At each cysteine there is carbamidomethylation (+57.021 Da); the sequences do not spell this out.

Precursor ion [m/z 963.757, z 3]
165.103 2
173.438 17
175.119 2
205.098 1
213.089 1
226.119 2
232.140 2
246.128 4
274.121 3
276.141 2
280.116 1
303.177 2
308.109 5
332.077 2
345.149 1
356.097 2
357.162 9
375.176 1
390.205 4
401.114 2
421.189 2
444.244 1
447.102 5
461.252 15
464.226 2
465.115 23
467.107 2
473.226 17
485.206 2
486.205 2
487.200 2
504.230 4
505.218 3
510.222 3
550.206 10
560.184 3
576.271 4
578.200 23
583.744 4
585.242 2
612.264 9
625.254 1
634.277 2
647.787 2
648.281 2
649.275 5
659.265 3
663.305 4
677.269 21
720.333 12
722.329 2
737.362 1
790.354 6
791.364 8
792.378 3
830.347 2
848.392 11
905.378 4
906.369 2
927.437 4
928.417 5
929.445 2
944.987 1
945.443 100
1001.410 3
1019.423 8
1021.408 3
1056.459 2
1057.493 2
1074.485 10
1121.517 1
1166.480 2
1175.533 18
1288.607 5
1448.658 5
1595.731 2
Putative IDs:
#1 (ac)-M(ox)CDLVLDGGFGAFCLTEPGAGSDASAGR [strong]
Molecular formula: C120H185N33O44S3; Calculated mass: 2888.2415 Da; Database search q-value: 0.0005; From protein: Acyl-CoA dehydrogenase, C-terminal domain protein (acdA, D5REL3); Location: 109-136; Protein's organism: Fusobacterium nucleatum; Order not shown by the fragments: M1-D3, G11-A12
Identified fragments: {"175.119": "y1+", "205.098": "internal-GF", "226.119": "internal-PGA", "232.140": "y2+", "246.128": "internal-CL-CO", "274.121": "internal-CL", "303.177": "y3+", "308.109": "internal-FC", "332.077": "b2-H2O+", "390.205": "y4+", "401.114": "b3-CH4SO+", "421.189": "internal-FCL", "447.102": "b3-H2O+", "461.252": "y5+", "464.226": "y11-H2O++", "465.115": "b3+", "473.226": "y11++", "550.206": "a4+", "560.184": "b4-H2O+", "576.271": "y6+", "578.200": "b4+", "649.275": "a5+", "659.265": "b5-H2O+", "663.305": "y7+", "677.269": "b5+", "720.333": "y8+", "790.354": "b6+", "791.364": "y9+", "848.392": "y10+", "905.378": "b7+", "927.437": "y11-H2O+", "928.417": "y11-NH3+", "945.443": "y11+", "1001.410": "b9-H2O+", "1019.423": "b9+", "1056.459": "y12-H2O+", "1074.485": "y12+", "1166.480": "b10+", "1175.533": "y13+", "1288.607": "y14+", "1448.658": "y15+", "1595.731": "y16+"}

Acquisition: The biological material was derived from Fusobacterium nucleatum subsp. nucleatum ATCC 23726. Recorded for this sample: strain: ATCC 23726. The proteins underwent trypsin digestion. Measured on Orbitrap Fusion (HCD).